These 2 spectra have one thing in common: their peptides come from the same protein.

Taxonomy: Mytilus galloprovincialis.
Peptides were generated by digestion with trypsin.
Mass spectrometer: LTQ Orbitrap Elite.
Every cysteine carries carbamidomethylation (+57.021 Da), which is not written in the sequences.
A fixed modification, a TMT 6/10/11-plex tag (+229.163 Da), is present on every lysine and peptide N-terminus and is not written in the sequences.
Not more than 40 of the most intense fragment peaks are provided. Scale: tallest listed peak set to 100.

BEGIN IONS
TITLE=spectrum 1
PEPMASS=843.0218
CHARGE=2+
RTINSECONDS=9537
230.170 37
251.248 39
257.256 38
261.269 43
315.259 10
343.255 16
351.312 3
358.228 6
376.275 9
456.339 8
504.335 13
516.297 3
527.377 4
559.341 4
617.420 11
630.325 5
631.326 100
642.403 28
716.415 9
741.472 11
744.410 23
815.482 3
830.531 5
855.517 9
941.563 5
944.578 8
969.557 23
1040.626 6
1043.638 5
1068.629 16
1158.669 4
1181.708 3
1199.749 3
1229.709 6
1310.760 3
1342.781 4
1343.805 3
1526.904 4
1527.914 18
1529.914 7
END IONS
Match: LLADVNNVIQK - 0.99
Peak identities:
| m/z | ion |
|---|---|
| 230.170 | cleaved tag |
| 642.403 | b4 |
| 969.557 | b7 |
| 1068.629 | b8 |
| 343.255 | b1 |
| 504.335 | y2 |
| 617.420 | y3 |
| 741.472 | b5 |
| 315.259 | a1 |
| 376.275 | y1 |
| 855.517 | b6 |
| 456.339 | b2 |
| 944.578 | y6 |
| 1040.626 | a8 |
| 1229.709 | y9 |
| 1043.638 | y7 |
| 830.531 | y5 |
| 941.563 | a7 |
| 527.377 | b3 |
| 1342.781 | y10 |
| 1158.669 | y8 |
| 1181.708 | b9 |

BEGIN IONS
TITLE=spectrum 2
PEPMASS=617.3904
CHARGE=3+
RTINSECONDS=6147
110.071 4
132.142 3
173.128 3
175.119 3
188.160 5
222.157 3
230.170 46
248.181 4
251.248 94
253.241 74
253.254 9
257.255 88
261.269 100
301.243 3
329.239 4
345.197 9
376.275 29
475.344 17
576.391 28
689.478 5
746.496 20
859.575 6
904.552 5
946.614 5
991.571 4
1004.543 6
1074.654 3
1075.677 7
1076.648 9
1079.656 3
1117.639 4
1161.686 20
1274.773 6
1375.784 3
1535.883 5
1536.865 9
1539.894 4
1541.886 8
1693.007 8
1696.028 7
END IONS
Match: DKTTSLGITVK - 0.99
Peak identities:
| m/z | ion |
|---|---|
| 230.170 | cleaved tag |
| 376.275 | y1 |
| 576.391 | y3 |
| 1161.686 | b7 |
| 746.496 | y5 |
| 475.344 | y2 |
| 345.197 | b1 |
| 1274.773 | b8 |
| 859.575 | y6 |
| 946.614 | y7 |
| 689.478 | y4 |
| 904.552 | b4 |
| 991.571 | b5 |

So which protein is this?
MAGUK p55 subfamily member 6 (MGAL_10B005294, A0A8B6DCW7).

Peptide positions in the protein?
LLADVNNVIQK (75-85), DKTTSLGITVK (152-162).

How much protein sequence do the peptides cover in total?
22 out of 569 residues (4%).